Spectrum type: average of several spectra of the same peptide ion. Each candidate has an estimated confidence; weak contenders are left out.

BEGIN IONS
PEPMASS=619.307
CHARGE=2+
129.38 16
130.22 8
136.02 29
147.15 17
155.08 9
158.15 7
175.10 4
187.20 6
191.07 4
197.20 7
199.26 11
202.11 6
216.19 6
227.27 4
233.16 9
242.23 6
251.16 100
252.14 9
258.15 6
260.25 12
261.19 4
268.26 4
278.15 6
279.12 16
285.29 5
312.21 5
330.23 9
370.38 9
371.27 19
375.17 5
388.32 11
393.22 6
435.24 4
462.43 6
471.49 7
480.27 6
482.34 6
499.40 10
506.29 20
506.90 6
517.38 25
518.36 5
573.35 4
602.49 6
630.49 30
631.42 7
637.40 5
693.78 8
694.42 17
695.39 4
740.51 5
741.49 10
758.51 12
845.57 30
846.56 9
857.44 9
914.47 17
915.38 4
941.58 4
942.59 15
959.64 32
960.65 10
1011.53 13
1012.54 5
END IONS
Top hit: DYNSQIEQLK
Chance of being right: 0.99
Not ruled out: none close
Mods: none | Chemical formula: C53H84N14O20 | Intensity explained: 60% | Stretches of unproven order: D1-Y2
Fragment annotation:
  136.02 Y immonium
  147.15 y1
  242.23 y2-H2O
  251.16 a2
  260.25 y2
  279.12 b2
  370.38 y3-H2O
  371.27 y3-NH3
  375.17 b3-H2O
  388.32 y3
  393.22 b3
  480.27 b4
  499.40 y4-H2O
  517.38 y4
  518.36 y4 isotope
  630.49 y5
  631.42 y5 isotope
  740.51 y6-H2O
  741.49 y6-NH3
  758.51 y6
  845.57 y7
  846.56 y7 isotope
  941.58 y8-H2O
  942.59 y8-NH3
  959.64 y8
  960.65 y8 isotope

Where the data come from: Sample species: Zea mays. The experiment used HCD for fragmentation. Fragment masses are of low resolution, good to about 0.5 m/z.